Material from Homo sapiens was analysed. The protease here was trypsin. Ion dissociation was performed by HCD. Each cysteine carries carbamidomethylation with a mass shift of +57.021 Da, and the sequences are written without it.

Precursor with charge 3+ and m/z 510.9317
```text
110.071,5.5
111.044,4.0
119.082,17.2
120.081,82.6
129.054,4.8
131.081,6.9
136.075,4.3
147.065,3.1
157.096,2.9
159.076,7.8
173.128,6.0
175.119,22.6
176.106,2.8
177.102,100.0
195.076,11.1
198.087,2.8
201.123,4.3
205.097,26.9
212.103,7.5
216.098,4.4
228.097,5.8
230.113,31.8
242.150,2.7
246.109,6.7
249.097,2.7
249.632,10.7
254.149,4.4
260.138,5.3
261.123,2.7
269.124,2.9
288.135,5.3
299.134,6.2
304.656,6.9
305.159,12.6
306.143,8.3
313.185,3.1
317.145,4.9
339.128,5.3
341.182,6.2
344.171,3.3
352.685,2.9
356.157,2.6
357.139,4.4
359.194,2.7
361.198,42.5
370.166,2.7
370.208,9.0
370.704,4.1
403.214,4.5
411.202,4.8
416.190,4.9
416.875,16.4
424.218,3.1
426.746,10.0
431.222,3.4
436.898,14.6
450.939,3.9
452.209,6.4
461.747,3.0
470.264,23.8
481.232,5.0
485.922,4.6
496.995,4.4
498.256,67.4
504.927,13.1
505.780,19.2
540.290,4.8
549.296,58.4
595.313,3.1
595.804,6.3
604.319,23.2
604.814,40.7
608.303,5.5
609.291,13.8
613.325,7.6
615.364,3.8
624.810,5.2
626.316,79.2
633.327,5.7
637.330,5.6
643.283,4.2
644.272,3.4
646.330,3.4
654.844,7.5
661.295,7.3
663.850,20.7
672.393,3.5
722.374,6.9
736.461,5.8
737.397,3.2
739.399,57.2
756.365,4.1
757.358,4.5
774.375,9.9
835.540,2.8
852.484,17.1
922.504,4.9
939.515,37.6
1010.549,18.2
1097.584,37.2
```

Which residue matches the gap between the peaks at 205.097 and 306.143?
The observed gap, 101.046, agrees with the residue mass of threonine (T), 101.048.

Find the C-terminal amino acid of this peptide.
Arginine, written R.

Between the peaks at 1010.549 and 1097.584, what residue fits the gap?
The peaks are 87.035 apart, matching serine (S) with residue mass 87.032.

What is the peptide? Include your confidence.
- GFTQSASLLQHWR, 99%

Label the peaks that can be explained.
ion	m/z
Imm-H	110.071
Imm-F	120.081
internal SA-28	131.081
internal SA	159.076
internal SL-28	173.128
y1	175.119
a2	177.102
internal QS-18	198.087
internal SL	201.123
b2	205.097
internal TQ-18	212.103
internal QS	216.098
internal SAS-18	228.097
internal TQ	230.113
internal LQ	242.150
internal SAS	246.109
y3^2	249.632
b3-18	288.135
internal TQS-18	299.134
b3	306.143
internal TQS	317.145
y2-17	344.171
internal SASL	359.194
y2	361.198
b4-18	416.190
y6^2	426.746
y7-17^2	461.747
y7^2	470.264
y3-17	481.232
y3	498.256
precursor-18^3	504.927
y8^2	505.780
y9-18^2	540.290
y9^2	549.296
y10-18^2	604.319
y10-17^2	604.814
y4-18	608.303
y4-17	609.291
y10^2	613.325
y4	626.316
y11-18^2	654.844
b7-18	661.295
y11^2	663.850
y5-17	722.374
y5	739.399
b8-18	774.375
y6	852.484
y7	939.515
y8	1010.549
y9	1097.584

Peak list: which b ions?
b2 and b3.

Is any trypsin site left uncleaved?
It has none.

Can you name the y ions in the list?
y1, y2, y3, y4, y5, y6, y7, y8, y9, y10 and y11.

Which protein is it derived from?
Zinc finger protein 843 (ZNF843, Q8N446), residues 41 to 53.